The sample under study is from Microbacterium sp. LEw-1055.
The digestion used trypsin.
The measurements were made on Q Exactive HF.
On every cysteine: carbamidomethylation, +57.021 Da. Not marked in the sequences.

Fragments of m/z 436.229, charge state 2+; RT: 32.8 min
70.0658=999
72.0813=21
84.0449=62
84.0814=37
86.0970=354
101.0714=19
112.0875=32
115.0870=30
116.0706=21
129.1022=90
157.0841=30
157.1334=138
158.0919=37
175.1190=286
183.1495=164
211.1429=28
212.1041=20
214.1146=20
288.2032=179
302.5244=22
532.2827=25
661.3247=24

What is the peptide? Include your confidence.
PLEEDLR
ID confidence: highly likely, 95%

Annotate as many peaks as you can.
175.12 = y1 +R | 288.20 = y2 +L | 532.28 = y4 +ED | 661.32 = y5 +E | 211.14 = b2 +PL | 158.09 = y1-NH3 | 183.15 = a2 | 70.07 = imm. P | 84.04 = imm. E-H2O | 86.10 = imm. L/I | 112.09 = imm. R-NH3

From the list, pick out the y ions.
y1, y2, y4 and y5.